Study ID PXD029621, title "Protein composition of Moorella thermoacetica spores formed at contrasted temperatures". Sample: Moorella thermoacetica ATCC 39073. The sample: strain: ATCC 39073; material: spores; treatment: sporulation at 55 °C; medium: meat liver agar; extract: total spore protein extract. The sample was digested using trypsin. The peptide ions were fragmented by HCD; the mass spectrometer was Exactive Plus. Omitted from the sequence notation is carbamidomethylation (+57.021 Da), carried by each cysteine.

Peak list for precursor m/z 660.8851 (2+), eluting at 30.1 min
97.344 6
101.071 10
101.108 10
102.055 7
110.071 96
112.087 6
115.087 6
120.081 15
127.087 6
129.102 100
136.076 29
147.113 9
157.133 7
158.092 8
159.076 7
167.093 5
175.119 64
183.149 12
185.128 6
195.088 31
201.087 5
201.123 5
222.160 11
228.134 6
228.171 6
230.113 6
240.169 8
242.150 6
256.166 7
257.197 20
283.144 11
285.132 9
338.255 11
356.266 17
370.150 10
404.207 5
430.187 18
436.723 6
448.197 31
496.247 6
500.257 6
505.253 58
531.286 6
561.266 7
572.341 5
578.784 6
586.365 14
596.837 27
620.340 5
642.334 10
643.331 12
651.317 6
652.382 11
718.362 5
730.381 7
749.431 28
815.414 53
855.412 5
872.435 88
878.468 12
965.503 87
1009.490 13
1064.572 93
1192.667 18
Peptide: KKVSEYGLQLR
Certainty: 99%
Modifications: none
Elemental formula: C59H101N17O17
Calculated monoisotopic mass: 1319.7561 Da
Mass error: -0.4 ppm
Intensity explained: 39%
Cleavages seen: 7 of 10
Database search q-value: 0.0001
Assignments: y1 = 175.119, y5 = 586.365, y6 = 749.431, y7 = 878.468, y8 = 965.503, y9 = 1064.572, y10 = 1192.667, y10(2+) = 596.837, b2 = 257.197, b3 = 356.266, b5 = 572.341, y1-NH3 = 158.092, b2-NH3 = 240.169, b3-H2O = 338.255, a1 = 101.108, imm Q = 101.071, imm E = 102.055, imm R-NH3 = 112.087, imm Y = 136.076
Probable co-eluting peptide: YFHGPAFSTHR (2+), giving b3 = 448.197, y4 = 500.257, y6 = 718.362, y7 = 815.414, y8 = 872.435, y9 = 1009.490